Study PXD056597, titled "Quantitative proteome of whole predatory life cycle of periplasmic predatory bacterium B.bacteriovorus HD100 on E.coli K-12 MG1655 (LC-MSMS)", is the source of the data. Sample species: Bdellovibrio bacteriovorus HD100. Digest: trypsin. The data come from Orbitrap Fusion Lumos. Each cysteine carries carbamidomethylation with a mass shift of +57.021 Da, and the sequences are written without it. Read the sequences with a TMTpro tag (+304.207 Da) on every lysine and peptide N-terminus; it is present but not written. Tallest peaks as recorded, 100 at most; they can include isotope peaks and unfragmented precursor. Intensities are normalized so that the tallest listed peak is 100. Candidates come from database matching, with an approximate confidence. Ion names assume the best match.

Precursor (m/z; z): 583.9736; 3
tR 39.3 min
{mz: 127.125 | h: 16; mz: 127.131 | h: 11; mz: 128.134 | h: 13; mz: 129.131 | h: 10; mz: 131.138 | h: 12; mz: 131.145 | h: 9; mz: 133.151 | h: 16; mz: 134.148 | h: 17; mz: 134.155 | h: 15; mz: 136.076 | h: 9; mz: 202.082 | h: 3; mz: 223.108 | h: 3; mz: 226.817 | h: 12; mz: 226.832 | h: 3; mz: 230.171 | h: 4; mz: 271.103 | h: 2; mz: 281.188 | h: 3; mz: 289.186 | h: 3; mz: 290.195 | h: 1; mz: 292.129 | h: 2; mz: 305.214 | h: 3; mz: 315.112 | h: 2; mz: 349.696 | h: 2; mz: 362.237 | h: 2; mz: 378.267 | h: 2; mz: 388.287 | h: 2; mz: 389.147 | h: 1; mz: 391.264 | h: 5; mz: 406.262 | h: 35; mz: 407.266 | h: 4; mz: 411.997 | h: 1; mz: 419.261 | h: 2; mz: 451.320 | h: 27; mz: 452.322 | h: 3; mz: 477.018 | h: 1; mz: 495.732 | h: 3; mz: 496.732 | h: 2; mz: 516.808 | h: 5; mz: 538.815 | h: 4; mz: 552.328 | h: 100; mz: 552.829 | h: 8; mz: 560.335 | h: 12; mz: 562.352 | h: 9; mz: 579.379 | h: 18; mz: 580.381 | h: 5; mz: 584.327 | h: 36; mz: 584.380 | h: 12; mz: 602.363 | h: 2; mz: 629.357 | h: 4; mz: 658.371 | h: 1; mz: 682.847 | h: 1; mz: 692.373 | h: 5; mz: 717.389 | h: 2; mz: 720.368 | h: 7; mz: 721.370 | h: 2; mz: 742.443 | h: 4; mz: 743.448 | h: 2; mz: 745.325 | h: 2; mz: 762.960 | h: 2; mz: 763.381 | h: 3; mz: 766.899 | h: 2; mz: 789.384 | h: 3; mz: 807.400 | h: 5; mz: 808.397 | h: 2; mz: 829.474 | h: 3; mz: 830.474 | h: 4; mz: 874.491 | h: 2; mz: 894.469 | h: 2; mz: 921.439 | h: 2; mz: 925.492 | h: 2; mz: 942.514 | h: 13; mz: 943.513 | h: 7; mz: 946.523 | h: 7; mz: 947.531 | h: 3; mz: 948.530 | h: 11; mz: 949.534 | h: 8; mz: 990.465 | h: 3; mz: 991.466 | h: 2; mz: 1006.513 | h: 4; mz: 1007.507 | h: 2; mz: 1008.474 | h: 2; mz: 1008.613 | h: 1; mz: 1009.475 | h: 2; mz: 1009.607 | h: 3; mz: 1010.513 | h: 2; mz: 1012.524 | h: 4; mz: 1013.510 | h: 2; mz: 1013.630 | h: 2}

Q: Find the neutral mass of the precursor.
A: The neutral mass is 1748.899 Da, from (m/z − 1.00728) × 3.

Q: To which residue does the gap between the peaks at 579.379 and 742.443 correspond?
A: Difference 163.064, in line with tyrosine (Y) (residue mass 163.063).

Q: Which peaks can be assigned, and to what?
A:
451.320,y1
579.379,y2
290.195,y2^2
742.443,y3
829.474,y4
406.262,b1
560.335,b3
720.368,b4
807.400,b5
921.439,b6
1008.474,b7
562.352,y2-17
789.384,b5-18
990.465,b7-18
378.267,a1
692.373,a4
315.112,int. PGC
136.076,immonium Y
305.214,whole tag
127.125,reporter ion
127.131,reporter ion
128.134,reporter ion
129.131,reporter ion
131.138,reporter ion
131.145,reporter ion
133.151,reporter ion
134.148,reporter ion
134.155,reporter ion
407.266,b1 M+1
452.322,y1 M+1
580.381,y2 M+1
721.370,b4 M+1
743.448,y3 M+1
808.397,b5 M+1
991.466,b7-18 M+1
1009.475,b7 M+1

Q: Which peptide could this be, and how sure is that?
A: TPGCSNSYQK
Reliability: 99%

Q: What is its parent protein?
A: Uncharacterized protein (Bd0149, Q6MRD8), residues 312 to 321.